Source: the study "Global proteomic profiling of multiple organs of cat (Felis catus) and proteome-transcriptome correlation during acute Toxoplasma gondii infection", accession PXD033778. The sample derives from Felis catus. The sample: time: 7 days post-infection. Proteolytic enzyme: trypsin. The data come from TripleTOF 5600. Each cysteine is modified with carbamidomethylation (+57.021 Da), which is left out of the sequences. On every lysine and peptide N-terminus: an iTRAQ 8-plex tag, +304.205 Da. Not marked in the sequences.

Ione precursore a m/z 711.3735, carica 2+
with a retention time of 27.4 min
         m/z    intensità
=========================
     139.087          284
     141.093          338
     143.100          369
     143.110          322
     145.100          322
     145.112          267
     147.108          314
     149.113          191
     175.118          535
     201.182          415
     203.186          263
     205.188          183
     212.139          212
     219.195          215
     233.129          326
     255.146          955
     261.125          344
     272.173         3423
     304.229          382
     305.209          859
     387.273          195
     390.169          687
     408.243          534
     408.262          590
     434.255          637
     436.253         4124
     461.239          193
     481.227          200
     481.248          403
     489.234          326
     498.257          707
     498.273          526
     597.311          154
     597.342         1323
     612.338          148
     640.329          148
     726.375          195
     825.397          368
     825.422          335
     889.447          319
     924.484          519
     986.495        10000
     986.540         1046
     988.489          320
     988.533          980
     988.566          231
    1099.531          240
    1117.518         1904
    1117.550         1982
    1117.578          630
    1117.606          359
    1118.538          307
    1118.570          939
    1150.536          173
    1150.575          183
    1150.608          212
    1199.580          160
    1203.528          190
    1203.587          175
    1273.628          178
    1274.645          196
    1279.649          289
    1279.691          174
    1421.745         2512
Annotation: 175.12 (y1 +R), 272.17 (y2 +P), 498.27 (y4 +PE), 597.34 (y5 +V), 726.38 (y6 +E), 889.45 (y7 +Y), 986.50 (y8 +P), 436.25 (b1 +M), 825.42 (b4 +PYE), 924.48 (b5 +V), 1150.58 (b7 +PE), 255.15 (y2-NH3), 481.25 (y4-NH3), 408.26 (a1), 1421.75 (prec), 233.13 (internal PY-CO), 261.13 (internal PY), 390.17 (internal PYE), 489.23 (internal PYEV)
Candidate peptides:
1) MPYEVPEPR (near certain)
Modified residues: only the fixed ones | Chemical formula: C57[13C]7H100N15[15N]O18S | Calculated monoisotopic mass: 1420.7327 Da | Protein match: Titin (TTN, A0ABI8A553) | Species: Felis catus | Precursor neutral mass: 1420.732 Da | Residues whose order the peaks leave open: P6-E7